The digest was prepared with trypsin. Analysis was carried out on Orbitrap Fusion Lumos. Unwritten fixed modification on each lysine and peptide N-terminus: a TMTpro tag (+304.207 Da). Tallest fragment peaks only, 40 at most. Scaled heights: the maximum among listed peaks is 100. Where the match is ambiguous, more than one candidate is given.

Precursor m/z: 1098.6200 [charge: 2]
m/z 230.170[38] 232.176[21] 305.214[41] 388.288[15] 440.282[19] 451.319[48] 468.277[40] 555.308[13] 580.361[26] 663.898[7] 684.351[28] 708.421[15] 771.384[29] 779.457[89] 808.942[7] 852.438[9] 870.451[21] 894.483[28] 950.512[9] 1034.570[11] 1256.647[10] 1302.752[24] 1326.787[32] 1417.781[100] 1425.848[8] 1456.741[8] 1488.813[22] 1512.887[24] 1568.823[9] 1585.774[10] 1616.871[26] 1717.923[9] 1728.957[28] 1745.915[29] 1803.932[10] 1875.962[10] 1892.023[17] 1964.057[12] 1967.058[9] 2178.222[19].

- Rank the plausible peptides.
  YSESVKDAQEK
Estimated confidence: near certain

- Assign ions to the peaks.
  y1 = 451.319; y2 = 580.361; y3 = 708.421; y4 = 779.457; y5 = 894.483; y6 = 1326.787; y6++ = 663.898; y7 = 1425.848; y8 = 1512.887; y10 = 1728.957; b1 = 468.277; b2 = 555.308; b3 = 684.351; b4 = 771.384; b5 = 870.451; b6 = 1302.752; b7 = 1417.781; b8 = 1488.813; b9 = 1616.871; b9++ = 808.942; b10 = 1745.915; b5-H2O = 852.438; a1 = 440.282; a10 = 1717.923; whole tag = 305.214

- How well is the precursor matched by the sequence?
  By calculation the m/z is 1098.6201, which means an error of 0.0 ppm.

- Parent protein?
  Tropomyosin beta chain (Tpm2, P58774), residues 60 to 70.

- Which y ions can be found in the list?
  y1, y2, y3, y4, y5, y6, y7, y8 and y10.

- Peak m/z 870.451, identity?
  The ion b5 accounts for m/z 870.451: the first 5 residues (YSESV), charge 1+.